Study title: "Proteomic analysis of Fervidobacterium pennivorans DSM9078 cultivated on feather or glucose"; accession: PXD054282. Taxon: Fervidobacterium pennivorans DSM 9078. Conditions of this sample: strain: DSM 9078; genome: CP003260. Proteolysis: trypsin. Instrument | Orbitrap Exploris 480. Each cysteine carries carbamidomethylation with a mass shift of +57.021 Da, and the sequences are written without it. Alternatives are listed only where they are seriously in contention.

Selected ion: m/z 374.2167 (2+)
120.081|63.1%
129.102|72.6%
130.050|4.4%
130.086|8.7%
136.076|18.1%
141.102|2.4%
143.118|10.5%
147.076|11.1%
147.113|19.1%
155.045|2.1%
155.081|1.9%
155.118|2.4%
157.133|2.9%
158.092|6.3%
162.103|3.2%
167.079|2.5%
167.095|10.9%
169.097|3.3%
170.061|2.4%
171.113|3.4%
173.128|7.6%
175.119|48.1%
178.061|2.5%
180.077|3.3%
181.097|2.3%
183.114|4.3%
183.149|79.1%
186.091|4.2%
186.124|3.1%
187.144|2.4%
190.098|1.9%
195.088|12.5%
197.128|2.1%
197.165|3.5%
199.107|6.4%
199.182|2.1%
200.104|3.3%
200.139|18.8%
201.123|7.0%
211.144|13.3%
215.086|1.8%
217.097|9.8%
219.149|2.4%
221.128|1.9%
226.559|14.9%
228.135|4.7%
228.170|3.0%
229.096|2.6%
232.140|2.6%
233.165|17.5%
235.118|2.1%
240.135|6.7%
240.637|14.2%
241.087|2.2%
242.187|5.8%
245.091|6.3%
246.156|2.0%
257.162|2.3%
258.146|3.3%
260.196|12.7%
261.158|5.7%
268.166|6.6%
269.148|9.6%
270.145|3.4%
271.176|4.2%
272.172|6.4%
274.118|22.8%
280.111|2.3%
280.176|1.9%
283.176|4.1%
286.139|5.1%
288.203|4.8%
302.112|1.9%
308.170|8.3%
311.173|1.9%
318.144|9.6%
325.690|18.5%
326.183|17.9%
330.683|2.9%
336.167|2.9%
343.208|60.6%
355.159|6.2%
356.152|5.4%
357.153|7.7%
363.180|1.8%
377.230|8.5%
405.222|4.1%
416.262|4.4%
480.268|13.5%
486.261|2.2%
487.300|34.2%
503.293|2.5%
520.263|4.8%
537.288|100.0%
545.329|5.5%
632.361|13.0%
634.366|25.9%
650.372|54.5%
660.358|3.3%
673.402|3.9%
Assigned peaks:
- y(1), 175.12
- y(2), 246.16
- y(3), 343.21
- y(4), 480.27
- y(4)(2+), 240.64
- y(5), 537.29
- y(5)(2+), 269.15
- y(6), 650.37
- y(6)(2+), 325.69
- b(2), 211.14
- b(3), 268.17
- b(4), 405.22
- y(1)-NH3, 158.09
- y(3)-NH3, 326.18
- y(5)-NH3, 520.26
- a(2), 183.15
- a(4), 377.23
- internal PA-CO, 141.10
- internal LG-CO, 143.12
- internal PA, 169.10
- internal LG, 171.11
- internal GH, 195.09
- internal HP, 235.12
- internal LGH, 308.17
- internal GHPA, 363.18
Peptide call: PLGHPAR (0.99)
Chemical formula: C33H54N12O8
Intensity explained: 46%
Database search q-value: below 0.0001
Protein's organism: Fervidobacterium pennivorans
Observed mass: 746.419 Da
Residues the ladder does not order: none